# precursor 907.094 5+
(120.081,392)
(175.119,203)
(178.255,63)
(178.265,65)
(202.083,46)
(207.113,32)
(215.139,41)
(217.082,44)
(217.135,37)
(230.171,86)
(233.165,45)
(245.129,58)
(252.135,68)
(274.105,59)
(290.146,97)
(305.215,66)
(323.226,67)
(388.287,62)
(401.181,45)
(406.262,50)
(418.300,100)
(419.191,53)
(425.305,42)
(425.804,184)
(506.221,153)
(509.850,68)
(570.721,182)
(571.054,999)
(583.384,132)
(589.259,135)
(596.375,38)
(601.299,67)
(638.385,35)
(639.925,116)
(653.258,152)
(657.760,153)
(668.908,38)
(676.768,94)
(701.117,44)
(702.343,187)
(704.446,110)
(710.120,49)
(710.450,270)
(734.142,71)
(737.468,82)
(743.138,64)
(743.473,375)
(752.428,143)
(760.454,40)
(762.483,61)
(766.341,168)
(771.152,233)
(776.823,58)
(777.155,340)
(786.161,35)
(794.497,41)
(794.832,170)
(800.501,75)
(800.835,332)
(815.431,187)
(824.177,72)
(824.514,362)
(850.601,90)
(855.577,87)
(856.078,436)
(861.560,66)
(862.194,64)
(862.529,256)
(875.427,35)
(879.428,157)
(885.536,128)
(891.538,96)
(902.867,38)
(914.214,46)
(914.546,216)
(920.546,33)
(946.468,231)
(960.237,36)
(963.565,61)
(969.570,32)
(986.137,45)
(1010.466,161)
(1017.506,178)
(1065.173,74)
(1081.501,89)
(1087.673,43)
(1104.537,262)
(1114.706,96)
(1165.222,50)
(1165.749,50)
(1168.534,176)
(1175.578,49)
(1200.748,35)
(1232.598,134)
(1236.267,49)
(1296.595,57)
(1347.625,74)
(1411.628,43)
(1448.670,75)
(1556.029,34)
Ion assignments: {"y1 +R": 175.119, "y2 +D": 290.146, "y3 +E": 419.191, "y4 +S": 506.221, "y5 +M(ox)": 653.258, "y6 +I": 766.341, "y7 +L": 879.428, "y8 +M": 1010.466, "y9 +A": 1081.501, "y10 +S": 1168.534, "y12 +GA": 1296.595, "y13 +D": 1411.628, "b1 +(tmtpro)-L": 418.300, "b2 +K(tmtpro)": 850.601, "b2++": 425.804, "b4++ +PA": 509.850, "b5++ +F": 583.384, "b6++ +I": 639.925, "b7++ +K(tmtpro)": 856.078, "b7+++": 571.054, "b9++ +PY": 986.137, "b9+++": 657.760, "b10+++ +G": 676.768, "b11++ +T": 1065.173, "b11+++": 710.450, "b12++ +V": 1114.706, "b12+++": 743.473, "b13++ +T": 1165.222, "b13+++": 777.155, "b14++ +A": 1200.748, "b14+++": 800.835, "b15++ +A": 1236.267, "b15+++": 824.514, "b16+++ +N": 862.529, "b17+++ +S": 891.538, "b18+++ +S": 920.546, "b19+++ +F": 969.570, "y3-H2O": 401.181, "y5-CH4SO": 589.259, "y6-CH4SO": 702.343, "y7-CH4SO": 815.431, "y8-CH4SO": 946.468, "y9-CH4SO": 1017.506, "y10-CH4SO": 1104.537, "y11-CH4SO": 1175.578, "y12-CH4SO": 1232.598, "y13-CH4SO": 1347.625, "y14-CH4SO": 1448.670, "internal NS": 202.083, "internal LT": 215.139, "internal TD": 217.082, "internal TDG": 274.105, "immonium F": 120.081, "tag ion": 305.215}
Hits:
- (tmtpro)-LK(tmtpro)PAFIK(tmtpro)PYGTVTAANSSFLTDGASAMLIM(ox)SEDR, 99%
Monoisotopic mass: 4530.4324 Da | Share of listed intensity explained: 72% | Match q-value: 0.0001

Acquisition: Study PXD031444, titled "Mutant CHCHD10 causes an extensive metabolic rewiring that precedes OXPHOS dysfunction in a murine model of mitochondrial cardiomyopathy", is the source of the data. Biological source: Mus musculus. Experimental condition: material: heart. Proteins were proteolysed with trypsin. Fragment spectra were generated by HCD and measured on Orbitrap Fusion Lumos.